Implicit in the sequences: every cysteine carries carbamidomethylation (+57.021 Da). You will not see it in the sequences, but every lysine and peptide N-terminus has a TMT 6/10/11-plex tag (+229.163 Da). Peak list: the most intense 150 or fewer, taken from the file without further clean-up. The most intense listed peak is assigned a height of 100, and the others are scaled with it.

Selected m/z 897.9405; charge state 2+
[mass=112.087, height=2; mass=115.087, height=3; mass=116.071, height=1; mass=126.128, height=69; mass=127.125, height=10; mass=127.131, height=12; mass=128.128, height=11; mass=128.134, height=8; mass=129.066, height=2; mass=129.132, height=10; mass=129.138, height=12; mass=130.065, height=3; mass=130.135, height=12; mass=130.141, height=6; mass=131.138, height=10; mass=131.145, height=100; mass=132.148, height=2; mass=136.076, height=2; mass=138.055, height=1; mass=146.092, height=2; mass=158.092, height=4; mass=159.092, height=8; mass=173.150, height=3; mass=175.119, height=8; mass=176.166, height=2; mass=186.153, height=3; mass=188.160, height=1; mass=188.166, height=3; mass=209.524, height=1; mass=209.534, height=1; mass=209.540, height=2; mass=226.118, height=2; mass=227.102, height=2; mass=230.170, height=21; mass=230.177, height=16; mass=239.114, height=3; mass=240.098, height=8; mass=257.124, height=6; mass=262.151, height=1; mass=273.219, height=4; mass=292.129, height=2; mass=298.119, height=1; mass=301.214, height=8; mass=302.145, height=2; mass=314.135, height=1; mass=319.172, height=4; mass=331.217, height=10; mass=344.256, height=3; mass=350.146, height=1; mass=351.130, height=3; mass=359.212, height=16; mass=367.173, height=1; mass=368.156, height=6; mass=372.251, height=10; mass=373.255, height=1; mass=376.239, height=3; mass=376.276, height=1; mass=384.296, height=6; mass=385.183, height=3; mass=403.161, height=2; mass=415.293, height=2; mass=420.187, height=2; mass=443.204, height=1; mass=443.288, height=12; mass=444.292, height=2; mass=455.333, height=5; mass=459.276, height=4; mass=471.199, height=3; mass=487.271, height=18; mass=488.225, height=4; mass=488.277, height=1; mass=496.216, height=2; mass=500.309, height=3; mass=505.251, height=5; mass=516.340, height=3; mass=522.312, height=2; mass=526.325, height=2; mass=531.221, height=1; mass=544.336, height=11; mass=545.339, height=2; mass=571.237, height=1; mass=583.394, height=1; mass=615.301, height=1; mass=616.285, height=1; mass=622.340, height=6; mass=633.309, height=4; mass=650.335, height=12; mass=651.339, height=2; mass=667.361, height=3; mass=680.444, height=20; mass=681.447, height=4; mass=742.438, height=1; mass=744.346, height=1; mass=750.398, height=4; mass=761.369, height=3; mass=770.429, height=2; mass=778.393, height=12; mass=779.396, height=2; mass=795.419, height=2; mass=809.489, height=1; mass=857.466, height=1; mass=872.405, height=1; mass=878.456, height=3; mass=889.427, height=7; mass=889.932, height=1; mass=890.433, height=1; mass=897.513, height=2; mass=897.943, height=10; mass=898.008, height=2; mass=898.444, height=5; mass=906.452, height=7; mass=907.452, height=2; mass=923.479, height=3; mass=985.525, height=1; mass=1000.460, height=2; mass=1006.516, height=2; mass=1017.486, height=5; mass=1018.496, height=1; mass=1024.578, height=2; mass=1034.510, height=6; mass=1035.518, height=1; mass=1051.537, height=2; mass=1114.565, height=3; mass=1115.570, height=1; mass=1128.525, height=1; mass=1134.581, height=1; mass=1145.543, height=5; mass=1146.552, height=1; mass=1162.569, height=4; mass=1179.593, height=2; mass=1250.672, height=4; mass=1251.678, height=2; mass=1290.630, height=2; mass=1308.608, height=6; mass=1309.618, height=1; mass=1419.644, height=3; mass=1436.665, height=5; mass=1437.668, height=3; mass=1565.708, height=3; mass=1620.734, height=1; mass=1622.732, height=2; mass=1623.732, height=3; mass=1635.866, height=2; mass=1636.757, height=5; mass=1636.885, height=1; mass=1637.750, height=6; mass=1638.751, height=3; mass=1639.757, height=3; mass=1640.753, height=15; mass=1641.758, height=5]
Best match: EQYQQQQQWGSR 0.99
Elemental formula: C74[13C]4H116N23[15N]O25
Monoisotopic mass: 1793.8648 Da
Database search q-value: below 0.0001
From protein: Heterogeneous nuclear ribonucleoprotein D0 (HNRNPD, Q14103)
Location: 261-272
Neutral mass: 1793.866 Da
Order not shown by the fragments: none
Annotated peaks: 112.09: R-NH3 immonium; 126.13: reporter; 127.13: reporter; 127.13: reporter; 128.13: reporter; 128.13: reporter; 129.13: reporter; 129.14: reporter; 130.14: reporter; 130.14: reporter; 131.14: reporter; 131.15: reporter; 132.15: reporter isotope; 136.08: Y immonium; 158.09: y1-NH3; 159.09: W immonium; 175.12: y1; 230.17: tag ion; 262.15: y2; 302.15: y3-NH3; 319.17: y3; 331.22: a1; 359.21: b1; 385.18: int(QQQ); 420.19: int(QYQ); 443.20: int(QQW); 459.28: a2; 487.27: b2; 488.23: y4-NH3; 488.28: b2 isotope; 505.25: y4; 615.30: y5-H2O; 616.29: y5-NH3; 622.34: a3; 633.31: y5; 650.34: b3; 651.34: b3 isotope; 744.35: y6-NH3; 750.40: a4; 761.37: y6; 778.39: b4; 779.40: b4 isotope; 872.41: y7-NH3; 878.46: a5; 889.43: y7; 890.43: y7 isotope; 897.94: parent 2+; 898.44: parent 2+ isotope; 906.45: b5; 907.45: b5 isotope; 1000.46: y8-NH3; 1006.52: a6; 1017.49: y8; 1018.50: y8 isotope; 1034.51: b6; 1035.52: b6 isotope; 1128.53: y9-NH3; 1134.58: a7; 1145.54: y9; 1146.55: y9 isotope; 1162.57: b7; 1290.63: b8; 1308.61: y10; 1309.62: y10 isotope; 1419.64: y11-NH3; 1436.67: y11; 1437.67: y11 isotope

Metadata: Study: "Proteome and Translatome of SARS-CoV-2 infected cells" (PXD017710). Sample source (organism): Homo sapiens. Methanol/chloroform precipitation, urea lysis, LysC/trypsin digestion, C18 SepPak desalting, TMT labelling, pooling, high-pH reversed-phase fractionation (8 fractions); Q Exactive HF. Experimental condition: run type: fraction series; material: cells; fraction: 2. The proteins were cleaved with trypsin. Spectra were recorded on Q Exactive HF using HCD fragmentation.